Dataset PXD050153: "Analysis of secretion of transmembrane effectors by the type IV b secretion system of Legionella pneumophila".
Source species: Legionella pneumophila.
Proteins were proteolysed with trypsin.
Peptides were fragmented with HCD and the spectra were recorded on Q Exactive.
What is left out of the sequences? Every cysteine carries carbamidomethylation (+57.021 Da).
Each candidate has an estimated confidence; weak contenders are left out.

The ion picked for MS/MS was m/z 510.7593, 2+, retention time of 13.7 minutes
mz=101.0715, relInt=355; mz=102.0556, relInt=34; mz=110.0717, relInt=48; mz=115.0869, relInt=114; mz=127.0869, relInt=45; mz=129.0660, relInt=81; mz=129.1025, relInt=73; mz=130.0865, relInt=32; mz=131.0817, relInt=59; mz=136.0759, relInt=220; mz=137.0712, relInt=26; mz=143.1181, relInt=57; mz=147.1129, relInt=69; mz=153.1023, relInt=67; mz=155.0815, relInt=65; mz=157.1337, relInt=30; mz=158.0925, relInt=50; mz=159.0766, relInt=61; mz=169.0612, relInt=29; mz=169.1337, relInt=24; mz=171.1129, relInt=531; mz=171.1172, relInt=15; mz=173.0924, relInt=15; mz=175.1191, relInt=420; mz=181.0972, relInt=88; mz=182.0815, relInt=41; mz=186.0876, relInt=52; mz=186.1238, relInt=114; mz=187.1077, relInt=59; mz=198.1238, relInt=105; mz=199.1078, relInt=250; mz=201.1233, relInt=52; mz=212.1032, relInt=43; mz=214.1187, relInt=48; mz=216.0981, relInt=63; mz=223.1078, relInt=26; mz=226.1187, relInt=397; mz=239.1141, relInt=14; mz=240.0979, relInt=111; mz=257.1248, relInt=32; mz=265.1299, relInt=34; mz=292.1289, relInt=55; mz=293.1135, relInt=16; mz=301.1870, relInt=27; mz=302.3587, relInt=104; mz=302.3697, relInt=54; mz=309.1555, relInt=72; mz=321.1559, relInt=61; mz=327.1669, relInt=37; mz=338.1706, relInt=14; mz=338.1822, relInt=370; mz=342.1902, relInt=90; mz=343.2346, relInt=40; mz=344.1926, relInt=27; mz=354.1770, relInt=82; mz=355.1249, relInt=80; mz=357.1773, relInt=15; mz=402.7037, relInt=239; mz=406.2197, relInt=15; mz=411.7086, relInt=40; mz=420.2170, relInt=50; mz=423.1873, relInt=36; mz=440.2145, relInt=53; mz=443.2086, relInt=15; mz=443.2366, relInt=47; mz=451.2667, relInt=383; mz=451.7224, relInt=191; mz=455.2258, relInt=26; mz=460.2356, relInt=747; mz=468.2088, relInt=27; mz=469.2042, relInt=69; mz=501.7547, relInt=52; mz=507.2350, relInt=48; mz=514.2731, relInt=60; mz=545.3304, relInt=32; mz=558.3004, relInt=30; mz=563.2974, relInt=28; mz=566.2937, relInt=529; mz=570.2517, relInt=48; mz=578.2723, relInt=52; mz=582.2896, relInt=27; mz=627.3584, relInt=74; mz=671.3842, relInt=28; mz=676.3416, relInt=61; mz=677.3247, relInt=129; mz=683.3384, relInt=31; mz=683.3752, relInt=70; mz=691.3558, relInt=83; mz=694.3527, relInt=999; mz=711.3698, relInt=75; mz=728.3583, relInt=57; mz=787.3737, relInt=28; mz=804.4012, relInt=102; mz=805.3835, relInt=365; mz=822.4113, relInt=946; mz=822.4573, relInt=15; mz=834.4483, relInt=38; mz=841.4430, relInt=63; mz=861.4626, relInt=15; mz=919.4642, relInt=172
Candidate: TPQQDIYR
Probability: 0.99
Mods: none; Theoretical neutral mass: 1019.5036 Da; Intensity explained: 72%; Neutral mass: 1019.504 Da
Peak assignments:
  175.1191 y1
  338.1822 y2
  451.2667 y3
  566.2937 y4
  694.3527 y5
  822.4113 y6
  411.7086 y6^2+
  919.4642 y7
  460.2356 y7^2+
  199.1078 b2
  327.1669 b3
  455.2258 b4
  570.2517 b5
  683.3384 b6
  158.0925 y1-NH3
  321.1559 y2-NH3
  676.3416 y5-H2O
  677.3247 y5-NH3
  804.4012 y6-H2O
  805.3835 y6-NH3
  402.7037 y6-H2O^2+
  451.7224 y7-NH3^2+
  181.0972 b2-H2O
  309.1555 b3-H2O
  171.1129 a2
  501.7547 precursor-H2O^2+
  198.1238 PQ-CO internal
  226.1187 PQ internal
  257.1248 QQ internal
  354.1770 PQQ internal
  357.1773 QDI internal
  469.2042 PQQD internal
  582.2896 PQQDI internal
  101.0715 immonium Q
  136.0759 immonium Y